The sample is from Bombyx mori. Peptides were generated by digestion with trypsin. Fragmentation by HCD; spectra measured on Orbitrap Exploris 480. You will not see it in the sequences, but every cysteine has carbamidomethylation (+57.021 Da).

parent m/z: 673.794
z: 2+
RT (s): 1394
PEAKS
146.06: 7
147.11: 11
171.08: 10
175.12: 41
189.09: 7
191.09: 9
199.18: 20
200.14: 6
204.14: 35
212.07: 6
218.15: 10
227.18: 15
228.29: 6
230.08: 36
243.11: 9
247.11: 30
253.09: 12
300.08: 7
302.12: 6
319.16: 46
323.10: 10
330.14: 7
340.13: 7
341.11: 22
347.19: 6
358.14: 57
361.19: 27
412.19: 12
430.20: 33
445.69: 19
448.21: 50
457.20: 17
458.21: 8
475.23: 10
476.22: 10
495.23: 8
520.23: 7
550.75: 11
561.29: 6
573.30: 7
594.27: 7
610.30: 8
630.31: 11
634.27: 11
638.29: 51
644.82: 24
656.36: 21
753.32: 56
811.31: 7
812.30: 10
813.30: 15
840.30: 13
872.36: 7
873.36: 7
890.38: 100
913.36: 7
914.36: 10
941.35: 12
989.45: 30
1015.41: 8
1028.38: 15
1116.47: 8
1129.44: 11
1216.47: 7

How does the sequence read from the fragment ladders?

The precursor appears at m/z 673.794 with charge 2+; its neutral mass is 1345.573 Da.

Take water plus a proton (19.018) as the start and read the y series from the C-terminus:
y1 175.12: +156.10 = R
y? 361.19: +186.07 = maybe W, or A + D, or E + G; order not shown
y? 475.23: +114.04 = N
y? 638.29: +163.06 = Y
y? 753.32: +115.03 = D
y? 890.38: +137.06 = H
y? 989.45: +99.07 = V
From the last y ion to the whole peptide (MH+): 357.13 = a gap, not read here

b ions in order from the N-terminus, measured from a proton (1.007):
b2 230.08: +229.07 = maybe D + N; order not shown
b3 358.14: +128.06 = Q
b5 594.27: +236.13 = maybe H + V; order not shown
b7 872.36: +278.09 = maybe D + Y, or F + M, or M + M(+15.99); order not shown

Reading, N- to C-terminus: [229.07 Da]QVHDYN[186.07 Da]R (unresolved stretches are given as masses).

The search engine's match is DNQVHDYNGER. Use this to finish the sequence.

The gap of 229.07 is DN, calculated 229.070.
The gap of 186.07 is GE, calculated 186.064.
The whole peptide comes to 1345.565 Da, against 1345.573 measured.

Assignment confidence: confident, 99%
Annotated peaks: 175.12 -> y1; 361.19 -> y3; 475.23 -> y4; 638.29 -> y5; 753.32 -> y6; 890.38 -> y7; 445.69 -> y7 2+; 989.45 -> y8; 495.23 -> y8 2+; 230.08 -> b2; 358.14 -> b3; 594.27 -> b5; 872.36 -> b7; 458.21 -> y4-NH3; 873.36 -> y7-NH3; 550.75 -> y9-NH3 2+; 212.07 -> b2-H2O; 340.13 -> b3-H2O; 341.11 -> b3-NH3; 330.14 -> a3; 243.11 -> int. NQ; 253.09 -> int. HD